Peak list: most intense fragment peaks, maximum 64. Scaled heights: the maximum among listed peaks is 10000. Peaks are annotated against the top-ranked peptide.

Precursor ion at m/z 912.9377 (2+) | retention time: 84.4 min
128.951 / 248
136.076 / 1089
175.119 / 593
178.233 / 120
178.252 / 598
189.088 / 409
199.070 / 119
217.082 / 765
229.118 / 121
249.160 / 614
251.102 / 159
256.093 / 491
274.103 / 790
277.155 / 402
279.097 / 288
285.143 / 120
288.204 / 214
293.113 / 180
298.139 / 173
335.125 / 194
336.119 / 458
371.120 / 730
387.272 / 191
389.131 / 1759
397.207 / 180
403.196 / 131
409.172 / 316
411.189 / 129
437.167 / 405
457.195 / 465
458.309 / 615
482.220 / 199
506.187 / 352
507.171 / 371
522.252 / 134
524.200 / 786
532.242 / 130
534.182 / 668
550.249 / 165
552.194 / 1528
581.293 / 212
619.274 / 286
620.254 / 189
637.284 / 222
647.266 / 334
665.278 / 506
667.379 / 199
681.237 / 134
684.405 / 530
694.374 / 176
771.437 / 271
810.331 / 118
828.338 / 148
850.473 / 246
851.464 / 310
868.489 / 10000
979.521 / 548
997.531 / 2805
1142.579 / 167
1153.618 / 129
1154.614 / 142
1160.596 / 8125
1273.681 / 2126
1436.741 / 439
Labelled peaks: 175.119 -> y1 +R, 288.204 -> y2 +L, 387.272 -> y3 +V, 458.309 -> y4 +A, 684.405 -> y6 +PE, 771.437 -> y7 +S, 868.489 -> y8 +P, 997.531 -> y9 +E, 1160.596 -> y10 +Y, 1273.681 -> y11 +I, 1436.741 -> y12 +Y, 217.082 -> b2 +DT, 274.103 -> b3 +G, 389.131 -> b4 +D, 552.194 -> b5 +Y, 665.278 -> b6 +I, 828.338 -> b7 +Y, 667.379 -> y6-NH3, 850.473 -> y8-H2O, 851.464 -> y8-NH3, 979.521 -> y9-H2O, 1142.579 -> y10-H2O, 199.070 -> b2-H2O, 256.093 -> b3-H2O, 371.120 -> b4-H2O, 534.182 -> b5-H2O, 647.266 -> b6-H2O, 810.331 -> b7-H2O, 189.088 -> a2, 524.200 -> a5, 637.284 -> a6, 249.160 -> YI-CO internal, 251.102 -> DY-CO internal, 277.155 -> YI internal, 279.097 -> DY internal, 293.113 -> YE internal, 298.139 -> PEA internal, 336.119 -> GDY internal, 397.207 -> PEAV internal, 411.189 -> EPSP internal, 437.167 -> TGDY internal, 581.293 -> PSPEAV internal, 136.076 -> imm. Y
What it could be:
1. DTGDYIYEPSPEAVLR - 0.99
Mods: none
Molecular formula: C81H121N19O29
Precursor error: +1.7 ppm
Intensity explained: 90%
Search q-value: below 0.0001
Observed mass: 1823.861 Da
Stretches of unproven order: D1-T2, P11-E12

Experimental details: Sampled organism(s): Moorella thermoacetica ATCC 39073. Proteins extracted with 1% SDS and 8 M urea, sonicated, trypsin digested, C18 spin column cleanup; EASY-nano-LC 1200 coupled to Orbitrap Fusion Lumos, DDA, label-free. Experimental condition: strain: ATCC 39073. Enzyme: trypsin. Run on Orbitrap Fusion Lumos, fragmented with HCD.